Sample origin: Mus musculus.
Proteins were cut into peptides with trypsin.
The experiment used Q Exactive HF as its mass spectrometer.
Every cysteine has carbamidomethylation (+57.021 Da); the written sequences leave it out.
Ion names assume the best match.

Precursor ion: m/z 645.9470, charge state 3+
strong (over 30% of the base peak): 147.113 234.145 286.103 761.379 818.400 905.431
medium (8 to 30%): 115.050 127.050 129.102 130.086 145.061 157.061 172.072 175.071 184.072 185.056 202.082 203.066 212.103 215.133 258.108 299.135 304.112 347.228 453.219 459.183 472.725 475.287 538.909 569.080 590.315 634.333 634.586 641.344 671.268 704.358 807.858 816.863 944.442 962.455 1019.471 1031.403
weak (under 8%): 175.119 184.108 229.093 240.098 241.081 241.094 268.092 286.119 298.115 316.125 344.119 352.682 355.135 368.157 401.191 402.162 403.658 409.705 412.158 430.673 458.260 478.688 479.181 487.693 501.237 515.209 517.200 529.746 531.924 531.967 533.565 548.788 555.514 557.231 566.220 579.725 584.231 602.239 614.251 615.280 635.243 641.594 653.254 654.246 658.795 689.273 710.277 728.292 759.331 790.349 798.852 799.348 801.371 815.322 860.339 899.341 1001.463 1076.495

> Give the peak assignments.
int GG 115.050, int SG-H2O 127.050, y1-H2O 129.102, y1-NH3 130.086, int SG 145.061, y1 147.113, int GN 172.072, a2 175.071, int NS-H2O 184.072, int PN-CO 184.108, b2-H2O 185.056, int NS 202.082, b2 203.066, int PN 212.103, int GGN 229.093, y2 234.145, b3-H2O 286.103, int PNS 299.135, b3 304.112, int SGGN 316.125, int GGND 344.119, y3 347.228, y6++ 352.682, y8-NH3++ 401.191, y8++ 409.705, y9++ 453.219, y4-NH3 458.260, y10-H2O++ 472.725, y4 475.287, y11-H2O++ 501.237, b5 515.209, y12-H2O++ 529.746, b6-H2O 584.231, y5 590.315, b6 602.239, y15-H2O++ 615.280, y16-H2O++ 658.795, b7-H2O 671.268, b7 689.273, y6 704.358, y18-H2O++ 759.331, y7 761.379, y8-NH3 801.371, y19-H2O++ 807.858, y19++ 816.863, y8 818.400, b10 860.339, b11-H2O 899.341, y9 905.431, y10-H2O 944.442, y10 962.455, y11-H2O 1001.463, y11 1019.471, b13 1031.403, y12 1076.495

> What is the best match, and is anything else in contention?
N[+0.9840]STPNSSGGGGGGSGGNDQLSK
Chance of being right: 0.98